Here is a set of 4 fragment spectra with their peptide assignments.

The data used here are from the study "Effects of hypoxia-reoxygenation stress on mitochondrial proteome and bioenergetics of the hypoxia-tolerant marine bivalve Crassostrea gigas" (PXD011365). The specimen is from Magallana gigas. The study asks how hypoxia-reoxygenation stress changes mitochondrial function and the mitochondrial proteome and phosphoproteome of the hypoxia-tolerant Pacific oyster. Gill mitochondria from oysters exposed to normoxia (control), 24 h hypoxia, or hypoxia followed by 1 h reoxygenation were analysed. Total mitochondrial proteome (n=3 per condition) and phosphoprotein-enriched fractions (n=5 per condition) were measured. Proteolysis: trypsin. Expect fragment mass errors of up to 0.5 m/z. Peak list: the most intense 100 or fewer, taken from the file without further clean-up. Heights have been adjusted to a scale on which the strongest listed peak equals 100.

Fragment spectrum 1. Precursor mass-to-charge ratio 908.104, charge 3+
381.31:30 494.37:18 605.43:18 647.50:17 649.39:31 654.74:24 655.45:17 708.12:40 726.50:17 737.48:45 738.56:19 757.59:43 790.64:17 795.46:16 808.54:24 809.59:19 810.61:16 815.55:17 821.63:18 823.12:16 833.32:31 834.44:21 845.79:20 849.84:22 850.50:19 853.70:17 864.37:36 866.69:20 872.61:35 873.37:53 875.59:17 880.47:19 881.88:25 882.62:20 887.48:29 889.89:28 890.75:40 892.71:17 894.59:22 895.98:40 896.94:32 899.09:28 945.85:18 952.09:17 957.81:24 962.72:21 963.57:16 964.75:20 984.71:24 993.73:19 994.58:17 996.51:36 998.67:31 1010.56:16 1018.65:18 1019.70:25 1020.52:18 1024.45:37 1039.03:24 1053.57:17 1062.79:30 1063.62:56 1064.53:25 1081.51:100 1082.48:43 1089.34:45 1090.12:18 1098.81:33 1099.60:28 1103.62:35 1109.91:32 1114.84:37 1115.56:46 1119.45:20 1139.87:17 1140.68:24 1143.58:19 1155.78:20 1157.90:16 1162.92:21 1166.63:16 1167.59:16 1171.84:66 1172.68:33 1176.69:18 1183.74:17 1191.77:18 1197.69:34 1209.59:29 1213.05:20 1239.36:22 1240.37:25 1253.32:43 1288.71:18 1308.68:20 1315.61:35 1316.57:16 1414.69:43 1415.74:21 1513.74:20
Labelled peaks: y3 at 381.31 | y4 at 494.37 | y6 at 737.48 | y7 at 808.54 | y9 at 1024.45 | y10 at 1081.51 | y11 at 1209.59 | y12 at 1308.68 | y15++ at 790.64 | y16++ at 864.37 | y21++ at 1176.69 | b7 at 833.32 | b8 at 996.51 | b9 at 1143.58 | b11 at 1315.61 | b12 at 1414.69 | b12++ at 708.12 | b13 at 1513.74 | b13++ at 757.59 | b14++ at 821.63 | b15++ at 849.84 | b18++ at 993.73 | b20++ at 1114.84 | b21++ at 1171.84 | b22++ at 1253.32 | b23++ at 1288.71 | y11++ or y5-H2O at 605.43 | y6 iso1 at 738.56 | b7 iso1 at 834.44 | y10 iso1 at 1082.48 | b11 iso1 at 1316.57 | b12 iso1 at 1415.74
Proposed sequence: LEQEFGEYFTAVVQGDTANEIYAK
Assignment confidence: 0.99
Other candidates: none
Formula: C123H180N28O42
Share of listed intensity explained: 38%
Bonds covered: 15 of 23
Observed mass: 2721.290 Da
Order taken from the database: L1-Q3, E4-E7, T10-A11, D16-T17, N19-E20

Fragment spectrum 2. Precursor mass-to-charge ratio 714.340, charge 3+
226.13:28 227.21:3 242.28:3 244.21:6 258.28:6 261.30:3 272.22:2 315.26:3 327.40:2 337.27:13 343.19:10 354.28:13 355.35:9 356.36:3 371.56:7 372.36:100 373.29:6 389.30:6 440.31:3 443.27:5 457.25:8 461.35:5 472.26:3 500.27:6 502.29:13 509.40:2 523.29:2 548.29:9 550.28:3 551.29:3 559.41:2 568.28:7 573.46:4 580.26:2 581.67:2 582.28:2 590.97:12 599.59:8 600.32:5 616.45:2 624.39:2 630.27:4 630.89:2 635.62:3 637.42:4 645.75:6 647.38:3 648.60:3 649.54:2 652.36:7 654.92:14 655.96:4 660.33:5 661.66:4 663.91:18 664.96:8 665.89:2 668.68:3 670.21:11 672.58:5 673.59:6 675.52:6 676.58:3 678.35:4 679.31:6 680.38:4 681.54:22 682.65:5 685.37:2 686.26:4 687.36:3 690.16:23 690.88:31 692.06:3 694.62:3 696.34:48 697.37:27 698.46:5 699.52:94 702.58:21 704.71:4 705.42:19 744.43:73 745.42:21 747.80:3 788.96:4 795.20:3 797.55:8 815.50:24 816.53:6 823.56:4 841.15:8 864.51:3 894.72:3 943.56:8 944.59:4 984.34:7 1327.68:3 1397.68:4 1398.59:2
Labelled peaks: y4 at 461.35 | y5 at 548.29 | y6 at 647.38 | y7 at 744.43 | y8 at 815.50 | y9 at 943.56 | b3 at 337.27 | b5 at 580.26 | b13++ at 663.91 | b14 at 1397.68 | b14++ at 699.52 | y4-H2O at 443.27 | b12-H2O++ at 590.97 | b13-H2O++ at 654.92 | y7 iso1 at 745.42 | y8 iso1 at 816.53 | y9 iso1 at 944.59 | b14 iso1 at 1398.59
Proposed sequence: AHQQDNTSTSGAQAPVSSAQR
Assignment confidence: 0.99
Other candidates: none
Formula: C84H137N31O35
Share of listed intensity explained: 33%
Bonds covered: 8 of 20
Observed mass: 2139.998 Da
Order taken from the database: A1-Q3, Q4-D5, N6-A12, S18-R21

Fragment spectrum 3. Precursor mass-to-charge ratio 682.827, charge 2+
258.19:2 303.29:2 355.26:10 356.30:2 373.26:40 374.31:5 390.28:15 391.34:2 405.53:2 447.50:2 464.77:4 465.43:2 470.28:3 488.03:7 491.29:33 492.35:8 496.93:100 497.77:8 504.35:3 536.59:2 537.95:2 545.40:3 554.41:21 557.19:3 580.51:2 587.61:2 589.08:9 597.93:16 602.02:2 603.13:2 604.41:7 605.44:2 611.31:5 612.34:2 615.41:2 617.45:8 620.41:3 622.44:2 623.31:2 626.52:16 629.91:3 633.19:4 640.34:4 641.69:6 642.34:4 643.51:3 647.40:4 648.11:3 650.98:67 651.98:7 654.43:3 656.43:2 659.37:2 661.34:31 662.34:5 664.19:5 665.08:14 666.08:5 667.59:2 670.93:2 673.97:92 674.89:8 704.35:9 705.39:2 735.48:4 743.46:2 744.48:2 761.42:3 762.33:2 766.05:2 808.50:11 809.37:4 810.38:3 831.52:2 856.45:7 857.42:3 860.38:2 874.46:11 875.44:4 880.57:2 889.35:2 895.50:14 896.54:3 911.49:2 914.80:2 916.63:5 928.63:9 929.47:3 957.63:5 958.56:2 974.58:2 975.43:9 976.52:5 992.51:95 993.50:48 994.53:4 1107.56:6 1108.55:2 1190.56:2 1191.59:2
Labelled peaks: y2 at 303.29 | y3 at 390.28 | y4 at 491.29 | y5 at 604.41 | y6 at 661.34 | y7 at 808.50 | y8 at 895.50 | y9 at 992.51 | y9++ at 496.93 | y10 at 1107.56 | y10++ at 554.41 | y11++ at 597.93 | y12++ at 626.52 | b3 at 258.19 | b4 at 373.26 | b5 at 470.28 | b7 at 704.35 | b8 at 761.42 | b9 at 874.46 | b10 at 975.43 | b12 at 1190.56 | y11-H2O++ at 589.08 | y12-H2O++ at 617.45 | b4-H2O at 355.26 | b9-H2O at 856.45 | parent-H2O++ at 673.97 | b4-H2O iso1 at 356.30 | b4 iso1 at 374.31 | y3 iso1 at 391.34 | y4 iso1 at 492.35 | y5 iso1 at 605.44 | y6 iso1 at 662.34 | b7 iso1 at 705.39 | y7 iso1 at 809.37 | b9-H2O iso1 at 857.42 | b9 iso1 at 875.44 | y8 iso1 at 896.54 | b10 iso1 at 976.52 | y9 iso1 at 993.50 | y10 iso1 at 1108.55
Proposed sequence: LGSDPSM(ox)GLTSQR
Assignment confidence: 0.99
Other candidates: none
Formula: C54H93N17O22S
Share of listed intensity explained: 72%
Bonds covered: 12 of 12
Observed mass: 1363.639 Da
Order taken from the database: none

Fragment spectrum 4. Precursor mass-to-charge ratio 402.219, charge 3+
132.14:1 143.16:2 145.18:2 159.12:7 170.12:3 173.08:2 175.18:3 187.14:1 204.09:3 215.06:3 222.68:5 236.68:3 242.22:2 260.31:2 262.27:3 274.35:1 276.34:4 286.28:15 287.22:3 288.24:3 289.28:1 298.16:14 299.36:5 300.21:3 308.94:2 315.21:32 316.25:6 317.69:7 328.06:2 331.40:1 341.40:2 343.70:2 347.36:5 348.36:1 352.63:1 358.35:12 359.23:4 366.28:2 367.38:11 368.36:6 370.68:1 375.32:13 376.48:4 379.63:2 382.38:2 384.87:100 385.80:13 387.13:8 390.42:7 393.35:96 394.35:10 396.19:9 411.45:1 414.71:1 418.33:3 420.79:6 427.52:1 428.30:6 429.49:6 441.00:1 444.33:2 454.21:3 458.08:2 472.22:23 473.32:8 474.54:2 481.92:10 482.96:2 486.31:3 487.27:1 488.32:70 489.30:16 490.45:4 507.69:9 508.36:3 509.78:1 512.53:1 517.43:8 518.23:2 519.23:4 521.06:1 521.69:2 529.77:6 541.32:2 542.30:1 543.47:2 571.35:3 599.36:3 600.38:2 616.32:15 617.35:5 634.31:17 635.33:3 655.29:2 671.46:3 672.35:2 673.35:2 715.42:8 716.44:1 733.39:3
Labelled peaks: y3 at 347.36 | y4 at 418.33 | y5 at 519.23 | y6 at 634.31 | y6++ at 317.69 | y7 at 733.39 | y7++ at 367.38 | b2 at 173.08 | b3 at 288.24 | b5 at 472.22 | b6 at 571.35 | b6++ at 286.28 | y6-H2O at 616.32 | y7-H2O++ at 358.35 | parent-H2O+++ at 396.19 | b5 iso1 at 473.32 | y6-H2O iso1 at 617.35 | y6 iso1 at 635.33
Proposed sequence: TADAIVDTALSK
Assignment confidence: 0.99
Other candidates: none
Formula: C51H89N13O20
Share of listed intensity explained: 20%
Bonds covered: 7 of 11
Observed mass: 1203.635 Da
Order taken from the database: T1-A2, A4-I5, L10-K12